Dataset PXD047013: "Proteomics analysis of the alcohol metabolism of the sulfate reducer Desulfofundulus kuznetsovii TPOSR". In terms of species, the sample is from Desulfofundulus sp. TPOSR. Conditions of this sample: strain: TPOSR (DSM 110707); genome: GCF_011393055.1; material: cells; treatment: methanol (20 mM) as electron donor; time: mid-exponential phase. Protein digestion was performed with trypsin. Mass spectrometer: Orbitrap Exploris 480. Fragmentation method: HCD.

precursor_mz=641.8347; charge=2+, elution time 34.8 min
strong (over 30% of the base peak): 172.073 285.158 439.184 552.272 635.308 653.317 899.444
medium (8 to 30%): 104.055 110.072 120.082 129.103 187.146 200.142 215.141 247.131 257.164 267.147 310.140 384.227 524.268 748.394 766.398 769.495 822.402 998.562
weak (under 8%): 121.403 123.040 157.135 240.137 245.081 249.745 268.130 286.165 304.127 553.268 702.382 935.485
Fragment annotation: 285.158 is b(3) | 899.444 is y(8) | 552.272 is int. PPDEI | 172.073 is b(2) | 653.317 is int. PPDEIT | 439.184 is int. PPDE | 384.227 is b(4) | 215.141 is int. IT | 257.164 is a(3) | 247.131 is y(2) | 822.402 is b(8) | 187.146 is int. IT-CO | 310.140 is int. PPD | 267.147 is b(3)-H2O | 935.485 is b(9) | 268.130 is b(3)-NH3
Proposed sequence: NGIVPPDEITLD, firm
Formula: C56H91N13O21; Mass error: +7.5 ppm; Share of listed intensity explained: 65%; Backbone bonds with an ion: 6 of 11; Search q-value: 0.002; Termini: one end was not made by the enzyme; Residues whose order the peaks leave open: N1-G2, P5-E8, L11-D12